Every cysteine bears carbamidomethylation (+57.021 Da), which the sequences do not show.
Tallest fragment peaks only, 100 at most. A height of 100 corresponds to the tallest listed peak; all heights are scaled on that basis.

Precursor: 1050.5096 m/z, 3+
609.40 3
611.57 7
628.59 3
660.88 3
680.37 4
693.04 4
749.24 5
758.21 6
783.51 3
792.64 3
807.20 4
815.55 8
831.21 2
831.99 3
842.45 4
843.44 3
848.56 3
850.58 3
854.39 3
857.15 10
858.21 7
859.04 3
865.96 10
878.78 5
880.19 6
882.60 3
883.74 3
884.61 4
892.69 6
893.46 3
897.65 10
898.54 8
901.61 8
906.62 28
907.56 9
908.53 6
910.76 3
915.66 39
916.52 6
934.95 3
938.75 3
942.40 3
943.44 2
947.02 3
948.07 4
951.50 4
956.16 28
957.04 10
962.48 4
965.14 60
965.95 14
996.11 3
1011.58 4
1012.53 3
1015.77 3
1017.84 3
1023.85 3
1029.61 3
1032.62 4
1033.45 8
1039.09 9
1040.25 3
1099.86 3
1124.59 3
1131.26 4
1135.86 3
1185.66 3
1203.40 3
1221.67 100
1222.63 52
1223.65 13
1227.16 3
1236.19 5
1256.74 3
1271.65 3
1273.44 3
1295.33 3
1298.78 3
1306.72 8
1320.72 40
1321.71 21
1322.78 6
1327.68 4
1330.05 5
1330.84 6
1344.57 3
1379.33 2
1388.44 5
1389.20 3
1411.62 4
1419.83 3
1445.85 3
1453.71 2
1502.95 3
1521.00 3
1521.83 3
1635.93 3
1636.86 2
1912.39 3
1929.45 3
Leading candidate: QCSDPWDREVAGLDTVVPLETTAAYDIK, 0.99
Calculated mass: 3148.5023 Da; Precursor error: +1.5 ppm; Share of listed intensity explained: 57%; Bonds covered: 15 of 27; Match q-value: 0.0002; Measured neutral mass: 3148.507 Da; Residues whose order the peaks leave open: Q1-D7, R8-V10, G12-L13, Y25-D26, I27-K28
Labelled peaks: y(11)+ 1221.67, b(17)++ 965.14, y(11)+ isotope 1222.63, y(12)+ 1320.72, b(16)++ 915.66, b(17)-H2O++ 956.16, b(16)-H2O++ 906.62, y(12)+ isotope 1321.71, b(15)++ or y(16)-H2O++ 865.96, b(15)-H2O++ 857.15, b(14)++ 815.55, b(24)++ 1306.72, y(6)+ 680.37, y(21)++ 1131.26, y(9)+ 1011.58, b(10)+ 1273.44, y(8)+ 882.60, y(15)+ 1635.93, y(13)+ 1419.83, b(11)+ 1344.57, y(9)+ isotope 1012.53, y(10)+ 1124.59, b(26)++ 1445.85, y(5)+ 609.40, y(15)+ isotope 1636.86

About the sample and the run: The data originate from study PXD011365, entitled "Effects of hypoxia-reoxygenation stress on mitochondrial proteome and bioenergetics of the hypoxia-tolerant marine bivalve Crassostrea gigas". The sample comes from Magallana gigas. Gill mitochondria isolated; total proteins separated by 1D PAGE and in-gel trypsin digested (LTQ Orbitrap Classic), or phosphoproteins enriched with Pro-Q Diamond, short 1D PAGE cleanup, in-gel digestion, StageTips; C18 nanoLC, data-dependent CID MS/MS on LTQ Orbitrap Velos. Recorded for this sample: material: gill mitochondria; extract: phosphoprotein-enriched mitochondrial proteins. Proteins were cut into peptides with trypsin. The fragment scans are low resolution (about ±0.5 m/z).